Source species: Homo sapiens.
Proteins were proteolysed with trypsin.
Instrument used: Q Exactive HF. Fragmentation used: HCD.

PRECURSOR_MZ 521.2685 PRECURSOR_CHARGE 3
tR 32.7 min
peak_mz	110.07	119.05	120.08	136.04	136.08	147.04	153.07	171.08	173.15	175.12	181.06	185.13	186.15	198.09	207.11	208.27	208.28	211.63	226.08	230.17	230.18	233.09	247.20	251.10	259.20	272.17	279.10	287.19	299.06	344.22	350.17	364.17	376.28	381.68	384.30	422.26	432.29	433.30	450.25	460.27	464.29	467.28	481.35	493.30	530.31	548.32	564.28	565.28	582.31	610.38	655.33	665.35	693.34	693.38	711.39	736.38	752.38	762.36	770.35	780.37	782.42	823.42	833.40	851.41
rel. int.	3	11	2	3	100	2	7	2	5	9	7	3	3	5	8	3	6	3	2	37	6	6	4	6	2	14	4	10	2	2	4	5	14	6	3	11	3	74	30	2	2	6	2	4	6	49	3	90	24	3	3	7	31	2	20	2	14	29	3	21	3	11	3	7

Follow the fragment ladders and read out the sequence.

With a charge of 3+, the precursor at m/z 521.2685 amounts to 1560.784 Da as a neutral molecule.

Here is the y series, read from the C-terminus and starting from water plus a proton (19.018):
y1 376.28: +357.26 = K(+229.16)
y2 433.30: +57.02 = G
y3 548.32: +115.02 = D
y4 711.39: +163.07 = Y
y5 782.42: +71.03 = A
From the end of the y ladder to the whole peptide (MH+): 779.37 = an unread stretch

b ladder (N-terminus first), start = proton (1.007):
b1 287.19: +286.18 = G with the terminal +229.16
b2 450.25: +163.06 = Y
b3 565.28: +115.03 = D
b4 693.34: +128.06 = Q
b5 780.37: +87.03 = S
b6 851.41: +71.04 = A

Peptide: [TMT6plex]-GYDQSAYDGK[TMT6plex] | calculated mass: 1560.783 Da.

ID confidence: very strong, 99%
Annotated peaks: Y immonium 136.08 | b3 565.28 | y2 433.30 | y3 548.32 | cleaved tag 230.17 | b4 693.34 | b2 450.25 | b5-H2O 762.36 | b5 780.37 | y4 711.39 | y1 376.28 | a5 752.38 | a2 422.26 | a6 823.42 | b1 287.19 | b6 851.41 | a4 665.35 | internal YD-CO 251.10 | y3-H2O 530.31 | internal YD 279.10 | y5 782.42 | b6-H2O 833.40 | a1 259.20 | y4-H2O 693.38